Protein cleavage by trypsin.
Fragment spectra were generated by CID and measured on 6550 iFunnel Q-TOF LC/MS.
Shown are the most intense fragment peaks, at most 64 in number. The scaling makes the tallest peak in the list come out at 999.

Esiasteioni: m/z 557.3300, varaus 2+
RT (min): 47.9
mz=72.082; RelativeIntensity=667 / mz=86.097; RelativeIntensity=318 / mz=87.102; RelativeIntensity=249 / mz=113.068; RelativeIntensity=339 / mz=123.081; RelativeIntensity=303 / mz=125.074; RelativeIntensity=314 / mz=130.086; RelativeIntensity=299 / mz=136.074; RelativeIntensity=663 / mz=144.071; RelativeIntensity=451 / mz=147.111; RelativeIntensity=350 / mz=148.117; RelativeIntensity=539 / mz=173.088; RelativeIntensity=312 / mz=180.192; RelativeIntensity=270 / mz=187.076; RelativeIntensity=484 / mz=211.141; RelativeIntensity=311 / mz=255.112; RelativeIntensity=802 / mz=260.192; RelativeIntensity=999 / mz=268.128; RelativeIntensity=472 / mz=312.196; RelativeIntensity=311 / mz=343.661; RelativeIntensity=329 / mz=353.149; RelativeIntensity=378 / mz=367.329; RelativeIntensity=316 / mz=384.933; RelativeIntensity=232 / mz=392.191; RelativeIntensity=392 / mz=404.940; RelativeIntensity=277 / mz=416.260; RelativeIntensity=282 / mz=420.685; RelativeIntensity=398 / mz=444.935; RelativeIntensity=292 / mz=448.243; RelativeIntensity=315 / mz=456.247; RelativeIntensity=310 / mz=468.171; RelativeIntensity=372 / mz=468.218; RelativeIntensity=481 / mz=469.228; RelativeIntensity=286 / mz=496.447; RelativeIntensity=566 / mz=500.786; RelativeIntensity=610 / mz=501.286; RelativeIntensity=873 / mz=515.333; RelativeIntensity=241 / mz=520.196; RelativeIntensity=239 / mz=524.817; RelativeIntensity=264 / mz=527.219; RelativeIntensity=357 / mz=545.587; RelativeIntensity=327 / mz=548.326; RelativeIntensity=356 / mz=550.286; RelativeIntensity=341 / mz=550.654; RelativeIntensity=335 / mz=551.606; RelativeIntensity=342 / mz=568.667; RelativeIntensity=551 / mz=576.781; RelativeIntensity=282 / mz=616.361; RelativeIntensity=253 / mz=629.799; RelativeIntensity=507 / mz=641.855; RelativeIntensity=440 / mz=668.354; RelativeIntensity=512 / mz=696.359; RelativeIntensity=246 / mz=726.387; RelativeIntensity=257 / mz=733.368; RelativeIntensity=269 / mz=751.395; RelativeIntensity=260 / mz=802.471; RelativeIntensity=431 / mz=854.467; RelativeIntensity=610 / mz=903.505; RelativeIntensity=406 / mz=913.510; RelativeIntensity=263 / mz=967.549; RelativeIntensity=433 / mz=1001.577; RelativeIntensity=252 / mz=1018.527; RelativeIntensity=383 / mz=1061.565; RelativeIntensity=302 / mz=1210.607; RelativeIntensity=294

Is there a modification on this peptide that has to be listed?
No, there is none to report.

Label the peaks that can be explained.
147.11: y1 +K | 260.19: y2 +L | 802.47: y7 | 903.51: y8 +T | 500.79: y9++ +P | 211.14: b2 +IP | 312.20: b3 +T | 854.47: b8 | 967.55: b9 +L | 130.09: y1-NH3 | 548.33: parent-H2O++ | 456.25: int. NEIV | 72.08: immonium V | 86.10: immonium L/I

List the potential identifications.
IPTSNEIVLK (high)

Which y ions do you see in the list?
y1, y2, y7, y8 and y9.